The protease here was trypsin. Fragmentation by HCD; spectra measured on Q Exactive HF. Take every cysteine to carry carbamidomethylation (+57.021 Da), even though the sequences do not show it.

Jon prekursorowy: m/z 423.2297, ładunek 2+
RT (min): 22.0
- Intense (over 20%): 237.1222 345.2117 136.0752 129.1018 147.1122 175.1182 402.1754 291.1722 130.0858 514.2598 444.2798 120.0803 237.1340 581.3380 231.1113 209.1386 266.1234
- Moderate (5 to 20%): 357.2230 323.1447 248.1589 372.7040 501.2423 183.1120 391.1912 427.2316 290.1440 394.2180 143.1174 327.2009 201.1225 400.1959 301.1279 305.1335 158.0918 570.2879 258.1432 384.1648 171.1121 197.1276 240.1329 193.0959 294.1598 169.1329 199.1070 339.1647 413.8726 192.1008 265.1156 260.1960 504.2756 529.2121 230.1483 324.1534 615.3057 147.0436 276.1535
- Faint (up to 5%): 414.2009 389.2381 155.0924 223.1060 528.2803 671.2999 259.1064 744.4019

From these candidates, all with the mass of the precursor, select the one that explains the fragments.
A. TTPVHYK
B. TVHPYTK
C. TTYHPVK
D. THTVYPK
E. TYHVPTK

E
Looking at matched b and y ions, we get 3 for A, 5 for B, 3 for C, 3 for D and 11 for E.

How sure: firm, 99%
Peaks accounted for: 129.1018 y1-H2O; 130.0858 y1-NH3; 136.0752 imm Y; 147.1122 y1; 169.1329 internal VP-CO; 171.1121 internal PT-CO; 197.1276 internal VP; 199.1070 internal PT; 209.1386 internal HV-CO; 230.1483 y2-H2O; 237.1222 a2; 237.1340 internal HV; 248.1589 y2; 265.1156 b2; 291.1722 y5(2+); 301.1279 internal YH; 327.2009 y3-H2O; 345.2117 y3; 372.7040 y6(2+); 384.1648 b3-H2O; 400.1959 internal YHV; 402.1754 b3; 444.2798 y4; 501.2423 b4; 581.3380 y5; 744.4019 y6